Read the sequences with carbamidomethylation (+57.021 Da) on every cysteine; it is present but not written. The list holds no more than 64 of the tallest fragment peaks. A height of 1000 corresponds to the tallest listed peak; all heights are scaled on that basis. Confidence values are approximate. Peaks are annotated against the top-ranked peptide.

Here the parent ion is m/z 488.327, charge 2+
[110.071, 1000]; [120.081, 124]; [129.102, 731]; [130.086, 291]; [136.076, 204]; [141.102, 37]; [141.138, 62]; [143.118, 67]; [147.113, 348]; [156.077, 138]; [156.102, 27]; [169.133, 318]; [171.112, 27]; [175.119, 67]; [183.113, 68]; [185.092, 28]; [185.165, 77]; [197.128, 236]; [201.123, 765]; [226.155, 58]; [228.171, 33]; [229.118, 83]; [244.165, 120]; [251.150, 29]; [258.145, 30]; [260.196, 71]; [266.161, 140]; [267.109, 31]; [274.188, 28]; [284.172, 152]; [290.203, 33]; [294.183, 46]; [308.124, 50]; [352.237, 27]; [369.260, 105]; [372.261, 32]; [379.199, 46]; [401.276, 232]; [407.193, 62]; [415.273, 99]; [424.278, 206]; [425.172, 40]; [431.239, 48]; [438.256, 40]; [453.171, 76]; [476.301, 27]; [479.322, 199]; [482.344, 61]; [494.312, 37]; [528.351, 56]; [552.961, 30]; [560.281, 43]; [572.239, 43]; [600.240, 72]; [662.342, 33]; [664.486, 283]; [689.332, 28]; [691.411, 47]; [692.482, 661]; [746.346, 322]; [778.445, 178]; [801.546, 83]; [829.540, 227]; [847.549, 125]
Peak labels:
y1	147.113
y2	284.172
y4	494.312
b3	369.260
b4	482.344
b5^2	290.203
b6	692.482
b7	829.540
b7^2	415.273
y1-H2O	129.102
y1-NH3	130.086
y2-H2O	266.161
y4-H2O	476.301
b3-NH3	352.237
a2	185.165
a6	664.486
a7	801.546
p-H2O^2	479.322
imm(H)	110.071
Call: LVRIPLHK - 95%
Mods: none
Chemical formula: C46H82N14O9
Share of listed intensity explained: 50%
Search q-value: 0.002
Order not fixed by the main ion series: L1-R3

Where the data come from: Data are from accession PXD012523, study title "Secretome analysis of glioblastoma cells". Biological source: Homo sapiens. Sample details: strain: LN308 glioblastoma cell line; material: conditioned medium (secretome); medium: serum-free DMEM; extract: ethanol-precipitated proteins, tryptic digest. Protease used: trypsin. Tandem mass spectra were obtained on Q Exactive by means of HCD fragmentation.